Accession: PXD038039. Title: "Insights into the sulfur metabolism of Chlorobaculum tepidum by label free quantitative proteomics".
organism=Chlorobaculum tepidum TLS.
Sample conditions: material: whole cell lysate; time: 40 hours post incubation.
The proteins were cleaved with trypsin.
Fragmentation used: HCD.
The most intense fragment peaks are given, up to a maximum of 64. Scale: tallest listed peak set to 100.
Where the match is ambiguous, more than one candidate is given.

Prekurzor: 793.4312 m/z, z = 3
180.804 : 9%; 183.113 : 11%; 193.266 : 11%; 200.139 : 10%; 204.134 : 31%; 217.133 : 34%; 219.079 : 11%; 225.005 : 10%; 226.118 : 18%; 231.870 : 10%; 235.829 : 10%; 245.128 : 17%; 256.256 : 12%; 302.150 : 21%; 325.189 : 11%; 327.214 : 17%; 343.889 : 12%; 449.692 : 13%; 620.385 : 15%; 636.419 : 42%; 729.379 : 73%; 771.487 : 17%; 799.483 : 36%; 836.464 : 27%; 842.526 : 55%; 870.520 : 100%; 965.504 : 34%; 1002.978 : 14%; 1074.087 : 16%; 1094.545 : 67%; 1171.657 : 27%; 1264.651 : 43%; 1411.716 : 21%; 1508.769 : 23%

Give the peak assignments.
y2: 204.134
internal PF-CO: 217.133
internal PF: 245.128
internal PFG: 302.150
b3: 327.214
y5: 620.385
b6: 636.419
a7: 771.487
b7: 799.483
y7: 836.464
a8: 842.526
b8: 870.520
y8: 965.504
y9: 1094.545
b11: 1171.657
y11: 1264.651
y12: 1411.716
y13: 1508.769

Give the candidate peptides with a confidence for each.
LGRPVLYAPFGIEETDRFIGK - 99%

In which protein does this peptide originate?
Chlorophyllide reductase subunit Z (bchZ, Q8KAN1), residues 224 to 244.

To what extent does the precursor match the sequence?
Using the theoretical m/z of 793.4337, one obtains an error of -3.2 ppm.

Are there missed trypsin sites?
1, located after R17.

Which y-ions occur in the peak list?
y2, y5, y7, y8, y9, y11, y12 and y13.